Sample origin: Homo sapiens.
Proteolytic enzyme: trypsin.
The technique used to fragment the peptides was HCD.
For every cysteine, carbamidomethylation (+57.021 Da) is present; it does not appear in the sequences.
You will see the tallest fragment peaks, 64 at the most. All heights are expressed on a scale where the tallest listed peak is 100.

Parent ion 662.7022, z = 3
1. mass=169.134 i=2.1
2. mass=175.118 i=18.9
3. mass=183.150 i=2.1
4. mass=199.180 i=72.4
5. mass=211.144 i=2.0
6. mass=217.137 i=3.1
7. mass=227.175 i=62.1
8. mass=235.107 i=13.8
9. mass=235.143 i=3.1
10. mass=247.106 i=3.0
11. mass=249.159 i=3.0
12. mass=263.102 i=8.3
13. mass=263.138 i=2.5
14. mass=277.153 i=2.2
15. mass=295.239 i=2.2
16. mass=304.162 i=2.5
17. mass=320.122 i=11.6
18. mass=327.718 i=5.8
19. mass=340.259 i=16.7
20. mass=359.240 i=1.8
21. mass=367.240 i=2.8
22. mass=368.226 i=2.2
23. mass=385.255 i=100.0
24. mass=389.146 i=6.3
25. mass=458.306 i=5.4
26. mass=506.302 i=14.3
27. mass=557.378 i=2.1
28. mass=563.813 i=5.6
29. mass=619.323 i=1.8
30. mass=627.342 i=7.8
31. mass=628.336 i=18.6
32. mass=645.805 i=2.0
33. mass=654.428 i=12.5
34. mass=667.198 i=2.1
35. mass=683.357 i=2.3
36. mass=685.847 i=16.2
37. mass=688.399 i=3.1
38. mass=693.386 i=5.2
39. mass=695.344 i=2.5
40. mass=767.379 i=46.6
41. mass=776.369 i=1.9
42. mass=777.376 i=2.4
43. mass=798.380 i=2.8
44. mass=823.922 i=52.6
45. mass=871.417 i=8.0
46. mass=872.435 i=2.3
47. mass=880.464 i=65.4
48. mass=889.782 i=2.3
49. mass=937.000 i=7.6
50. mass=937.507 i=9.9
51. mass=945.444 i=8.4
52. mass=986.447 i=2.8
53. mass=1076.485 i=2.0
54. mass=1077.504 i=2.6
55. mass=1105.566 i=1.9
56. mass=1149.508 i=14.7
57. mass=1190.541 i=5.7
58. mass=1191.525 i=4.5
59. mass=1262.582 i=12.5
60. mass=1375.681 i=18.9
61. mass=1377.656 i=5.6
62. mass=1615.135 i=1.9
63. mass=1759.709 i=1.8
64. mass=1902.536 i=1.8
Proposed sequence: LLLLYDEDILERDPLR [almost certain, 99%]
Theoretical neutral mass: 1985.0833 Da
Backbone bonds with an ion: 10 of 15
From protein: GON-4-like protein (GON4L, Q3T8J9)
Protein positions: 1608-1623
Neutral mass: 1985.085 Da
Annotated peaks:
  175.118 y1
  183.150 internal PL-CO
  199.180 a2
  211.144 internal PL
  227.175 b2
  249.159 internal LY-CO
  277.153 internal LY
  340.259 b3
  368.226 y3-NH3
  385.255 y3
  506.302 y8^2
  563.813 y9^2
  619.323 y10-H2O^2
  628.336 y10^2
  685.847 y11^2
  767.379 y12^2
  823.922 y13^2
  880.464 y14^2
  937.000 y15^2
  937.507 y15^2 isotope